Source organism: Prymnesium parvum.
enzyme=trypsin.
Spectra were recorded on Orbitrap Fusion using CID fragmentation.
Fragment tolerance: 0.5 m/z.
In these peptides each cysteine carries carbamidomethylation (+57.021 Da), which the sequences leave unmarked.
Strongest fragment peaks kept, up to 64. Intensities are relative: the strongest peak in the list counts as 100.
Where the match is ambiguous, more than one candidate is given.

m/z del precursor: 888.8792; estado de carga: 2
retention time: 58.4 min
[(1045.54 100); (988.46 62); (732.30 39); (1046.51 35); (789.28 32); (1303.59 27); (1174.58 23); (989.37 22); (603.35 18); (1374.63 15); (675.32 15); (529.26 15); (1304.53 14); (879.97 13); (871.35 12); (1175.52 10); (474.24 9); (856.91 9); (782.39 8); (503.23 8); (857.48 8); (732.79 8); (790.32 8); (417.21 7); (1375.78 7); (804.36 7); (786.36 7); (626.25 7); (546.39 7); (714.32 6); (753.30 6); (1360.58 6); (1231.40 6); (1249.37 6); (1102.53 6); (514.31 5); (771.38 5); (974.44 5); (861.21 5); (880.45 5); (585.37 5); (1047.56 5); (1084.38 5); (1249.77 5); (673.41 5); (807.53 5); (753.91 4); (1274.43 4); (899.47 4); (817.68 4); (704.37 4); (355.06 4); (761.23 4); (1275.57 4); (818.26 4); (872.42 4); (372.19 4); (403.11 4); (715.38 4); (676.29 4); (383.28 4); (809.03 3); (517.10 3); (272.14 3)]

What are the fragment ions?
[(272.14, "b3"), (403.11, "b4"), (417.21, "y3"), (474.24, "b5"), (529.26, "y4-NH3"), (546.39, "y4"), (585.37, "b6-H2O"), (603.35, "b6"), (675.32, "y5"), (676.29, "y5+i"), (704.37, "a7"), (714.32, "b7-H2O"), (715.38, "b7-H2O+i"), (732.30, "b7"), (753.30, "y13(2+)"), (771.38, "b8-H2O"), (786.36, "y6-H2O"), (789.28, "b8"), (790.32, "b8+i"), (804.36, "y6"), (879.97, "precursor-H2O(2+)"), (988.46, "y8"), (989.37, "y8+i"), (1045.54, "y9"), (1046.51, "y9+i"), (1084.38, "b11-H2O"), (1102.53, "b11"), (1174.58, "y10"), (1175.52, "y10+i"), (1231.40, "b12"), (1303.59, "y11"), (1304.53, "y11+i"), (1360.58, "b13"), (1374.63, "y12"), (1375.78, "y12+i")]

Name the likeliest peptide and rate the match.
AAEMAEEGPSEEELER (prob. 99%)

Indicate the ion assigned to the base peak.
The peak at m/z 1045.54 comes from y9, that is, the last 9 residues (GPSEEELER), charge 1+.

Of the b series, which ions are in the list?
b3, b4, b5, b6, b7, b8, b11, b12 and b13.

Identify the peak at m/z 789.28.
m/z 789.28 represents b8, namely the first 8 residues (AAEMAEEG), charge 1+.